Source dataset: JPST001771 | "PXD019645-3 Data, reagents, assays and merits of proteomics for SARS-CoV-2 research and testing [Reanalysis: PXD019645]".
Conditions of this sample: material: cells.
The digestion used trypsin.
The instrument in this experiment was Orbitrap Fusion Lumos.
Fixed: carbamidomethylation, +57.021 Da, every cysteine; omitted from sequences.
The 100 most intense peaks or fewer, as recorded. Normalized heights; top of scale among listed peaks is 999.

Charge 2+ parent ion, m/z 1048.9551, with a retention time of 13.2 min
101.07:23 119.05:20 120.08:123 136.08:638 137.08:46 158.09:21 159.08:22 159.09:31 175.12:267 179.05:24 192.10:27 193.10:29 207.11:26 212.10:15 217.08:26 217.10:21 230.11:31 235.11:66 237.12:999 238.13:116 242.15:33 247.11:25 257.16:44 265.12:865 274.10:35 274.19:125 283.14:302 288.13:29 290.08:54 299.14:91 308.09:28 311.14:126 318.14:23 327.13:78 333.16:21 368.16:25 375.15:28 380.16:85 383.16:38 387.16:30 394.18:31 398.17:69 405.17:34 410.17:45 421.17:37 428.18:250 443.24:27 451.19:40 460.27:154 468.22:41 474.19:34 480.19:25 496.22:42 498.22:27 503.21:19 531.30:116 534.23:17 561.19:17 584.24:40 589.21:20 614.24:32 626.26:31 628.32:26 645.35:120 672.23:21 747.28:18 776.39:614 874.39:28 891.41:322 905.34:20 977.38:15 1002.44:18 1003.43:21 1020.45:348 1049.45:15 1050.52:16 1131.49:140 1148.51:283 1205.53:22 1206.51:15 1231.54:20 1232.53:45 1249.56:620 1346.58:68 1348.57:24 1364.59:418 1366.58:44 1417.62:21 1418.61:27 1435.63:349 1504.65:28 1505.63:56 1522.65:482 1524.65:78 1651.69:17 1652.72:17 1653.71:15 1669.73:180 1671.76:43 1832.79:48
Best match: TYYFSADTQEDMNAWVR
Confidence: firm
Modifications: none | Chemical formula: C93H129N23O31S | Monoisotopic mass: 2095.8946 Da | Mass error: +0.5 ppm | Explained intensity: 88% | Bonds covered: 15 of 16 | Precursor neutral mass: 2095.896 Da | Order not fixed by the main ion series: T1-Y2
Matched peaks: 175.12 y1 | 274.19 y2 | 460.27 y3 | 531.30 y4 | 645.35 y5 | 776.39 y6 | 891.41 y7 | 1020.45 y8 | 1148.51 y9 | 1249.56 y10 | 1364.59 y11 | 1435.63 y12 | 1522.65 y13 | 1669.73 y14 | 1832.79 y15 | 265.12 b2 | 428.18 b3 | 158.09 y1-NH3 | 257.16 y2-NH3 | 443.24 y3-NH3 | 628.32 y5-NH3 | 874.39 y7-NH3 | 1002.44 y8-H2O | 1003.43 y8-NH3 | 1131.49 y9-NH3 | 1231.54 y10-H2O | 1232.53 y10-NH3 | 1346.58 y11-H2O | 1417.62 y12-H2O | 1418.61 y12-NH3 | 1504.65 y13-H2O | 1505.63 y13-NH3 | 247.11 b2-H2O | 410.17 b3-H2O | 237.12 a2 | 159.08 int SA | 207.11 int FS-CO | 212.10 int TQ-H2O | 217.08 int DT | 230.11 int TQ | 235.11 int FS | 274.10 int SAD | 283.14 int YF-CO | 299.14 int YY-CO | 311.14 int YF | 327.13 int YY | 375.15 int SADT | 380.16 int YFS-H2O | 398.17 int YFS | 421.17 int FSAD | 503.21 int MNAW | 101.07 imm(Q) | 120.08 imm(F) | 136.08 imm(Y) | 159.09 imm(W) | 137.08 imm(Y) isotope | 238.13 a2 isotope